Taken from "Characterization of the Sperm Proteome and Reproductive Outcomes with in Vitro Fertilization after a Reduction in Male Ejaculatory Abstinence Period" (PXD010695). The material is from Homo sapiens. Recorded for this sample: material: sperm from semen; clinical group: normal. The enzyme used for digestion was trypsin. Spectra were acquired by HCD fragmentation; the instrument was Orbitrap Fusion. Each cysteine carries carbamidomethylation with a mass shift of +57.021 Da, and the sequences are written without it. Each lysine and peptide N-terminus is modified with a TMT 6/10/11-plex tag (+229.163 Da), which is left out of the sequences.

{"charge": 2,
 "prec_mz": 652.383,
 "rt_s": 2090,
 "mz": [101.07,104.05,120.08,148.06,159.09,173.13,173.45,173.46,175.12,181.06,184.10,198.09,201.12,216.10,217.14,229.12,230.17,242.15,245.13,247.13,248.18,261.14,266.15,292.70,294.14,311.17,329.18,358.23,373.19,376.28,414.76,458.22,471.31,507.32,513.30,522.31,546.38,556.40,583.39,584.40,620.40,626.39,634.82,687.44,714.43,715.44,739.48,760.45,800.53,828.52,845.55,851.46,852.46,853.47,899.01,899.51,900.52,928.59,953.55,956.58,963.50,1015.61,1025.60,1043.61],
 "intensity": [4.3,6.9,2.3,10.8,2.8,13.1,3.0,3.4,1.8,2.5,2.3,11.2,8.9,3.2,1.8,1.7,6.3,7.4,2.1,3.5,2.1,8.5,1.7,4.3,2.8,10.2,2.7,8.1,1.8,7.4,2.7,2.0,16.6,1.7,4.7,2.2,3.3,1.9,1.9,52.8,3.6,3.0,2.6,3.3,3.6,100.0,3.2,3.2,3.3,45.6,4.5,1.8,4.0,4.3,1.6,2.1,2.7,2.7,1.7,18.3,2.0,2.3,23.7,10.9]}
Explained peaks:
148.06 → y1 +E
261.14 → y2 +L
358.23 → b1 +Q
471.31 → b2 +L
584.40 → b3 +L
715.44 → b4 +M
828.52 → b5 +L
956.58 → b6 +Q
1043.61 → b7 +S
458.22 → y4-H2O
1025.60 → b7-H2O
556.40 → a3
687.44 → a4
800.53 → a5
928.59 → a6
1015.61 → a7
173.13 → internal SL-CO
198.09 → internal QS-H2O
201.12 → internal SL
216.10 → internal QS
217.14 → internal LM-CO
242.15 → internal LQ
245.13 → internal LM
311.17 → internal LQS-H2O
329.18 → internal LQS
373.19 → internal MLQ
101.07 → Imm-Q
104.05 → Imm-M
230.17 → cleaved tag
Suggested sequence: QLLMLQSLE (confidence 0.90)
Mods: only the fixed ones
Molecular formula: C55[13C]4H103N12[15N]O17S
Theoretical neutral mass: 1302.7420 Da
Bond coverage: 8 of 8
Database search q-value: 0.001
Observed mass: 1302.751 Da
Order not fixed by the main ion series: none